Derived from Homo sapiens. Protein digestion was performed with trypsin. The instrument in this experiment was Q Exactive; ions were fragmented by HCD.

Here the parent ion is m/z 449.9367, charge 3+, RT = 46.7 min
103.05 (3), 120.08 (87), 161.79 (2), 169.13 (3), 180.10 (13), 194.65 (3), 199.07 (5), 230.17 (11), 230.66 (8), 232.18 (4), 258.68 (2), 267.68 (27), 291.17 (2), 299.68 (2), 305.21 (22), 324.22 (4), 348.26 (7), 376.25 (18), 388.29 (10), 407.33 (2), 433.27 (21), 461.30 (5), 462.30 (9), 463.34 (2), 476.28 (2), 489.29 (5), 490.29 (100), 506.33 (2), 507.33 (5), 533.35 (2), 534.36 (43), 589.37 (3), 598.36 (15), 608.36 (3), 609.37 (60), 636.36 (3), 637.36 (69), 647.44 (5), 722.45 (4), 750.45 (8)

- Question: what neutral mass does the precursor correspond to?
  From (m/z − 1.00728) × 3 we get 1346.788 Da.

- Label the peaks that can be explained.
  y2 at 598.36; y2^2 at 299.68; b1 at 376.25; b2 at 433.27; b3 at 490.29; b4 at 637.36; b5 at 750.45; y2-CH4SO at 534.36; y2-CH4SO^2 at 267.68; y2-NH3^2 at 291.17; y3-CH4SO at 647.44; a1 at 348.26; a3 at 462.30; a4 at 609.37; a5 at 722.45; F immonium at 120.08; whole tag at 305.21

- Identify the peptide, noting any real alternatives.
  1. [TMTpro]-AGGFLM[Oxidation]K[TMTpro]	98%